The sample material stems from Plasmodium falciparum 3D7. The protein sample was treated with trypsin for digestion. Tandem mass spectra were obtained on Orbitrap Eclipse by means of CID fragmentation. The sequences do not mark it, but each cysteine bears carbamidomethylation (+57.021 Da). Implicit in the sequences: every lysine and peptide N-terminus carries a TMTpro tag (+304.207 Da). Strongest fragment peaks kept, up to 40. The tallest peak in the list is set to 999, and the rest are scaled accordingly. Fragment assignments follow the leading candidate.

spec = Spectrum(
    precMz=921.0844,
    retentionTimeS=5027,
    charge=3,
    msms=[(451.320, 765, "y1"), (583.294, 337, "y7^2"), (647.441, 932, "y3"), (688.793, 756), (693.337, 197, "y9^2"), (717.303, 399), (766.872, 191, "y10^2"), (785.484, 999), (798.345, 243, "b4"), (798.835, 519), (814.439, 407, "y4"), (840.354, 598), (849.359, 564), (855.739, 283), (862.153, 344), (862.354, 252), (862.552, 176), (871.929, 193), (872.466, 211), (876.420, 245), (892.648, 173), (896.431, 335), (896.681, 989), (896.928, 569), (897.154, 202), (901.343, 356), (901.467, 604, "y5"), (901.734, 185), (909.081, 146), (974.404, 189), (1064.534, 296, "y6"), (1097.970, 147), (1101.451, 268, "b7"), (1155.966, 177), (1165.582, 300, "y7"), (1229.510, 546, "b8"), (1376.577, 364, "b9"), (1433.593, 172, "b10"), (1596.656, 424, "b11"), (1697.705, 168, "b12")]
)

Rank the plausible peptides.
DCAM[Oxidation]SSEQFGYTYSS[Phospho]PVK (confident, 98%)

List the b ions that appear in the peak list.
b4, b7, b8, b9, b10, b11 and b12.

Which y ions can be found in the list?
y1, y3, y4, y5, y6, y7, y9 and y10.